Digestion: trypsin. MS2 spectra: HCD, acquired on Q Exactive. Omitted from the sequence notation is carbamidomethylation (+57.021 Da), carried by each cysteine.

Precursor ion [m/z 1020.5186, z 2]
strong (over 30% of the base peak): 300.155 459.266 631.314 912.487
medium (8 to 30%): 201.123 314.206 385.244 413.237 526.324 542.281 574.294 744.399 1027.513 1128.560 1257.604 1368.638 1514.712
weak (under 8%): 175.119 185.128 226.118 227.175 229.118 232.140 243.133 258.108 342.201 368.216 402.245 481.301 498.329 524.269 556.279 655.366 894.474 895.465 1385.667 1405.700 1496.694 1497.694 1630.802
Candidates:
- LADLLEQETDPALGN(deam)GGLGR [99%]
Mods: deamidation on N15
Elemental formula: C86H142N24O33
Theoretical neutral mass: 2039.0171 Da
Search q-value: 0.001
Order taken from the database: L1-A2, E8-T9, P11-A12, G17-L18
Peak labels:
y1 175.12
b2 185.13
int(DL-CO) 201.12
int(LL) 227.18
int(DL) 229.12
y2 232.14
int(LE) 243.13
int(EQ) 258.11
b3 300.16
int(DLL) 342.20
a4 385.24
y4 402.25
b4 413.24
y5 459.27
a5 498.33
b5 526.32
y6 574.29
y7 631.31
b6 655.37
y8 744.40
y10-NH3 895.47
y10 912.49
y11 1027.51
y13 1257.60
y14-NH3 1368.64
y14 1385.67
y15-H2O 1496.69
y15-H2O 13C 1497.69
y15 1514.71